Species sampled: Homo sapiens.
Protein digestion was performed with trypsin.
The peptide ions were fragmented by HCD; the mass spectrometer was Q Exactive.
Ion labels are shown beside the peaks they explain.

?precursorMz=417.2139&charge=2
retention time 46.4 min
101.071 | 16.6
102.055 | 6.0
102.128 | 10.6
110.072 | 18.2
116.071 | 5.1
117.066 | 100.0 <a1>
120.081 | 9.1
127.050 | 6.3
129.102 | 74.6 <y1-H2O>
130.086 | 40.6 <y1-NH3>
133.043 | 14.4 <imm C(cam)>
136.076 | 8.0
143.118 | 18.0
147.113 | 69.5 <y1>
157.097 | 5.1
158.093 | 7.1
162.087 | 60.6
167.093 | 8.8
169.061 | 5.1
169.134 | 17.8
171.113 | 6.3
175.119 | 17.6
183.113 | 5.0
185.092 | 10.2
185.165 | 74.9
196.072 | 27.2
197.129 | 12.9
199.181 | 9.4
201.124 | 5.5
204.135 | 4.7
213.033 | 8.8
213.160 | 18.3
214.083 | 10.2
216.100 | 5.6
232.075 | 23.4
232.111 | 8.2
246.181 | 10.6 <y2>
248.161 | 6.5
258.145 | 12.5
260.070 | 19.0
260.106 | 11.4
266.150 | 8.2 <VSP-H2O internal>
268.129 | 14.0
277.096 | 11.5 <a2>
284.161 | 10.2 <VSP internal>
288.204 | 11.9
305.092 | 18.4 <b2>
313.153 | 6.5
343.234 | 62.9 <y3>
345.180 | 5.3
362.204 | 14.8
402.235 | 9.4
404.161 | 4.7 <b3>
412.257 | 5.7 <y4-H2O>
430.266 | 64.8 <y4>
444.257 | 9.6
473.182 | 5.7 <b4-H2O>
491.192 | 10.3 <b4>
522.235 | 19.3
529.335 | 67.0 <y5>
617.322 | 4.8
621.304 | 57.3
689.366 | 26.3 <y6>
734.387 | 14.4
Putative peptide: [+57.0215]-SC[+57.0215]VSPVK
Assignment confidence: high, 85%
Could also be: something else [very low, 15%]
Molecular formula: C34H60N10O12S | Error: +2.3 ppm | Explained intensity: 48% | Cleavages seen: 6 of 6 | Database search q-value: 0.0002 | Taxon: Homo sapiens | Measured neutral mass: 832.413 Da